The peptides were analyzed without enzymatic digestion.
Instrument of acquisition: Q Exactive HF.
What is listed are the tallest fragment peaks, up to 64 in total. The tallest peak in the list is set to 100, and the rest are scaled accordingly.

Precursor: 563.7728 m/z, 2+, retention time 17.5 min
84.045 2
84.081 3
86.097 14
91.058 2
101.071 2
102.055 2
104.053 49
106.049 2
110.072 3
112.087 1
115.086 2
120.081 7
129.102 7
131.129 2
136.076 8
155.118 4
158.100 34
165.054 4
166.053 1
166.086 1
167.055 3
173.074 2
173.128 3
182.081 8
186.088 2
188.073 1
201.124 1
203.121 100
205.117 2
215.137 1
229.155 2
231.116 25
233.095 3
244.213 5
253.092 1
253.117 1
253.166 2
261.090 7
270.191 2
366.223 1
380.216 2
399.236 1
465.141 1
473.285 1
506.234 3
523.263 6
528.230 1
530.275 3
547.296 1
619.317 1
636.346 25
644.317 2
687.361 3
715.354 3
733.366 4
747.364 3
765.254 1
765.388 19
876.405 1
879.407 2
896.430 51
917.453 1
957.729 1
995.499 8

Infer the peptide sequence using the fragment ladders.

The precursor m/z of 563.7728 at charge 2+ translates to a neutral mass of 1125.531 Da.

Reading from the C-terminal end, the y series starts at water plus a proton (19.018):
y1 182.081: +163.063 = Y
y2 253.117: +71.036 = A
y4 523.263: +270.146 = a gap that could be N + R
y5 636.346: +113.083 = L/I
y6 765.388: +129.042 = E
y7 896.430: +131.042 = M
y8 995.499: +99.069 = V
Delta mass, final y ion to intact peptide (MH+): 131.04 = M

Result: MVMEL{270.146}AY, incomplete where a mass is shown. L is written for L/I.

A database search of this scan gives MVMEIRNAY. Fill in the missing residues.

270.146: RN, 270.144 by calculation
Total: 1125.531 Da calculated, 1125.531 Da from the precursor.

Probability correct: 99%
Peak annotations: y1 = 182.081 | y2 = 253.117 | y4 = 523.263 | y5 = 636.346 | y6 = 765.388 | y7 = 896.430 | y8 = 995.499 | b2 = 231.116 | y4-17 = 506.234 | y5-17 = 619.317 | y7-17 = 879.407 | a2 = 203.121 | int. NA = 186.088 | int. ME-28 = 233.095 | int. ME = 261.090 | int. IR = 270.191 | int. EIR = 399.236 | int. MEIR = 530.275 | imm. E-18 = 84.045 | imm. L/I = 86.097 | imm. E = 102.055 | imm. M = 104.053 | imm. R-17 = 112.087 | imm. Y = 136.076